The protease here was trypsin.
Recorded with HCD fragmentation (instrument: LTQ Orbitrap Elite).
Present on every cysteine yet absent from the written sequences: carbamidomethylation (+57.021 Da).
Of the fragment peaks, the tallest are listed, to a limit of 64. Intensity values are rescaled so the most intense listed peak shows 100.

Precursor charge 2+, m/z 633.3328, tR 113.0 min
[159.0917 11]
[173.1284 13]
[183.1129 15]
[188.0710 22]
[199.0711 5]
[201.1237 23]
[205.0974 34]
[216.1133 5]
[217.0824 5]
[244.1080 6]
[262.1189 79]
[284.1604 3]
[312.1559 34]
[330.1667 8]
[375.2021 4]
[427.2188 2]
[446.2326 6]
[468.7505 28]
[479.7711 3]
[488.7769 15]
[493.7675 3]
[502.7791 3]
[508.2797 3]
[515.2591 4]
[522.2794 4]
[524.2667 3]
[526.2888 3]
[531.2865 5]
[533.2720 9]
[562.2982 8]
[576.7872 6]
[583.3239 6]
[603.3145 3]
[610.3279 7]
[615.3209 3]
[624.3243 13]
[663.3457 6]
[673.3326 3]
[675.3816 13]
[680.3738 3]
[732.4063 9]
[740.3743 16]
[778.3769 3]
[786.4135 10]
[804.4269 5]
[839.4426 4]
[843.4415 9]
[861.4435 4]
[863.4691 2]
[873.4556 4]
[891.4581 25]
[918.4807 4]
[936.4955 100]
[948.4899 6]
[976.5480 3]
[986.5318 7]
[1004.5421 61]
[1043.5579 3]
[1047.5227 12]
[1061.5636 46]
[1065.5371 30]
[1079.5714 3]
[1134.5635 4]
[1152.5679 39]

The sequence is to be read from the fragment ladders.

The precursor is at m/z 633.3328, its charge is 2+, and its neutral mass is 1264.651 Da.

The y series is read from the C-terminus and starts from water plus a proton (19.018):
y1 205.0974: +186.0796 = W
y2 262.1189: +57.0215 = G
y3 375.2021: +113.0832 = L/I
y 603.3145: +228.1124 = tentatively D + L/I, or E + V, or M + P, order unknown
y 740.3743: +137.0598 = H
y 839.4426: +99.0683 = V
y 936.4955: +97.0529 = P
y 1065.5371: +129.0416 = E
y 1152.5679: +87.0308 = S
Spacing between the final y ion and MH+: 113.09 = L/I

Take a proton (1.007) as the start and read the b series from the N-terminus:
b2 201.1237: +200.1164 = tentatively L/I + S, or T + V, order unknown
b3 330.1667: +129.0430 = E
b4 427.2188: +97.0521 = P
b5 526.2888: +99.0700 = V
b6 663.3457: +137.0569 = H
b 891.4581: +228.1124 = tentatively D + L/I, or E + V, or M + P, order unknown
b 1004.5421: +113.0840 = L/I
b 1061.5636: +57.0215 = G
From the final b ion to the full peptide (MH+, water subtracted): 186.08 = W

Reading, N- to C-terminus: LSEPVH<gap 228.1124>LGW (unresolved stretches are given as masses). Mass does not tell L from I, so L stands for either.

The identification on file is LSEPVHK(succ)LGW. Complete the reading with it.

228.1124: K(succ), 228.111 by calculation
Calculated mass 1264.645 Da; observed 1264.651 Da.

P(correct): 90%
Explained peaks: imm. W 159.09 | a2 173.13 | b2-H2O 183.11 | int(SE-H2O) 199.07 | b2 201.12 | y1 205.10 | int(SE) 217.08 | y2-H2O 244.11 | y2 262.12 | b3-H2O 312.16 | b3 330.17 | y3 375.20 | b4 427.22 | b7²⁺ 446.23 | y7²⁺ 468.75 | b8-H2O²⁺ 493.77 | b8²⁺ 502.78 | b5-H2O 508.28 | b9-H2O²⁺ 522.28 | y8-H2O²⁺ 524.27 | b5 526.29 | b9²⁺ 531.29 | y8²⁺ 533.27 | int(PVHK(succ)) 562.30 | y9²⁺ 576.79 | y4 603.31 | p-H2O²⁺ 624.32 | b6 663.35 | int(PVHK(succ)L) 675.38 | int(PVHK(succ)LG) 732.41 | y5 740.37 | y6 839.44 | a7 863.47 | b7-H2O 873.46 | b7 891.46 | y7 936.50 | a8 976.55 | b8-H2O 986.53 | b8 1004.54 | b9-H2O 1043.56 | y8-H2O 1047.52 | b9 1061.56 | y8 1065.54 | y9-H2O 1134.56 | y9 1152.57